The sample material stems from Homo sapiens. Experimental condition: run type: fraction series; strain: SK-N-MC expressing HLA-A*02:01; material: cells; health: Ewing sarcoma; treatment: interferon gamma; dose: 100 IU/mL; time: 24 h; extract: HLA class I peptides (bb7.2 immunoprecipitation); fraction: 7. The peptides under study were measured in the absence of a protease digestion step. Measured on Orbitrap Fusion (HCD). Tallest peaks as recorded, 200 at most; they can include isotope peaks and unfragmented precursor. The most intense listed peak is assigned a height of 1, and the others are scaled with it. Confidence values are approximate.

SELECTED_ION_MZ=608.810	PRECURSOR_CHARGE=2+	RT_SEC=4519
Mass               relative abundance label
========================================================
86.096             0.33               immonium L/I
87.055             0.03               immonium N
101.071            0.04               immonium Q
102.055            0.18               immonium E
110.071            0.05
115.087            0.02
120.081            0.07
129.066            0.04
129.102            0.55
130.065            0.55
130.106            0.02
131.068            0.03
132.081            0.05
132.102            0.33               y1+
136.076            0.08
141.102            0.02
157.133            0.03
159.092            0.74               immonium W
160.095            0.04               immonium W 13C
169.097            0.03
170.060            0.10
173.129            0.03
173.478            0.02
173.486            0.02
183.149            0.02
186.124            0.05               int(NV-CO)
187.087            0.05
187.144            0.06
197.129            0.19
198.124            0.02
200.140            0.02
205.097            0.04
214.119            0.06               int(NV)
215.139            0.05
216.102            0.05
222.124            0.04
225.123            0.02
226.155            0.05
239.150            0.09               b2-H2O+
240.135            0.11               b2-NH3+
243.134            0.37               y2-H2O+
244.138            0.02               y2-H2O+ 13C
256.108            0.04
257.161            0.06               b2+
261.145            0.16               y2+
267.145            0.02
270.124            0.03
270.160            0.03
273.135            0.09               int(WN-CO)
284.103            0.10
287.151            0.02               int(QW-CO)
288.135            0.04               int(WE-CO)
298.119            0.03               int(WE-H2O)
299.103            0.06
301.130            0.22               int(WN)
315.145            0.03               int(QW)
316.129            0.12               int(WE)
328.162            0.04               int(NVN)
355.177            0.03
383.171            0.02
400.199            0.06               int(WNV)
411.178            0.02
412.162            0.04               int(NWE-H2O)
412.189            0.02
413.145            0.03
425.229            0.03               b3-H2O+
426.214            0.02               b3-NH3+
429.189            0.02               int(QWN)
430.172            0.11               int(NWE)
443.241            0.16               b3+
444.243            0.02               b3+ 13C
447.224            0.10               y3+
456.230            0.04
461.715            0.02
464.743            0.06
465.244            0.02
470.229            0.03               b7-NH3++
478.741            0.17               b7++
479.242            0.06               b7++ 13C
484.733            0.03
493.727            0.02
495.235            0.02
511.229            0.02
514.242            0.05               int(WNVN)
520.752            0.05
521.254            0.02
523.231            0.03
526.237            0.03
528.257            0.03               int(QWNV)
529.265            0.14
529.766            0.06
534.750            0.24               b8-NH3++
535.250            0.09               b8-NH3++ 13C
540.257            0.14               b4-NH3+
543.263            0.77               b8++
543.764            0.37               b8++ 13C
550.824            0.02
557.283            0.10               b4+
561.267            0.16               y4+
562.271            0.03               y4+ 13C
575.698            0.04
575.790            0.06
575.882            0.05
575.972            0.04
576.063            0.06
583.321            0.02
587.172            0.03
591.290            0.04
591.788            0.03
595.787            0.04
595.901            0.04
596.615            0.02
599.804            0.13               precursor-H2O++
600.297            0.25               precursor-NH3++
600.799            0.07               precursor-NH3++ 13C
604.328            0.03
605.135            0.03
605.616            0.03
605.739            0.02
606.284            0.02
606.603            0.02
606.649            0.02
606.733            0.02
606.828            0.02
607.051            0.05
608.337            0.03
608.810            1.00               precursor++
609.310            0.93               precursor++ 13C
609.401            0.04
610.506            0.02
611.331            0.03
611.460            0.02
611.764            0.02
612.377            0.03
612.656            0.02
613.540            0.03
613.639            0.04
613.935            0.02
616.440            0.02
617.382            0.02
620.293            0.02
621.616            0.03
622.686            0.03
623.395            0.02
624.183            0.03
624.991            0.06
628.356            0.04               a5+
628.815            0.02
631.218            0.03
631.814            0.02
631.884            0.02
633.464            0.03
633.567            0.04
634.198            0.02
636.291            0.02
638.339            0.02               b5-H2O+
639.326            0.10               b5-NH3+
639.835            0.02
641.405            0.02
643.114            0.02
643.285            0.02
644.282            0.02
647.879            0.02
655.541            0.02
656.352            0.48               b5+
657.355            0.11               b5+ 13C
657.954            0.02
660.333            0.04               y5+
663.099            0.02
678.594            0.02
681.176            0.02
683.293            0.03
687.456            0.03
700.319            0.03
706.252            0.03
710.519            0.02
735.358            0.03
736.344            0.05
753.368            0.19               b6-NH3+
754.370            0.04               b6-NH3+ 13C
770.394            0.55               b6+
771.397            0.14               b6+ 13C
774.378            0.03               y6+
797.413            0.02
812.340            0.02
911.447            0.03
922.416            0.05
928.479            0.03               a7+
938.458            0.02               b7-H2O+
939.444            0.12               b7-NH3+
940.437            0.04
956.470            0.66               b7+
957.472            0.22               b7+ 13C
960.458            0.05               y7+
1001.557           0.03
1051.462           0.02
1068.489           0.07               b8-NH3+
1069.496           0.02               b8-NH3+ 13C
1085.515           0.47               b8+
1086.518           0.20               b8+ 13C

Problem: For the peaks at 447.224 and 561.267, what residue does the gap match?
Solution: The spacing comes out at 114.043. That corresponds to asparagine (N), residue mass 114.043.

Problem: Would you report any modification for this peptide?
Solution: No reportable modification.

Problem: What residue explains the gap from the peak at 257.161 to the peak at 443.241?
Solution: The peaks are 186.080 apart, matching tryptophan (W) with residue mass 186.079.

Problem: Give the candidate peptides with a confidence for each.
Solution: {"KQWNVNWEI": "almost certain, 99%"}

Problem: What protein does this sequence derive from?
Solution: Fermitin family homolog 2 (FERMT2, Q96AC1), residues 613 to 621.

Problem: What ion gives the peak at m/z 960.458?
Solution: The peak at m/z 960.458 is assigned to y7+, which represents the last 7 residues (WNVNWEI), charge 1+.

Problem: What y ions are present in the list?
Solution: y1, y2, y3, y4, y5, y6 and y7.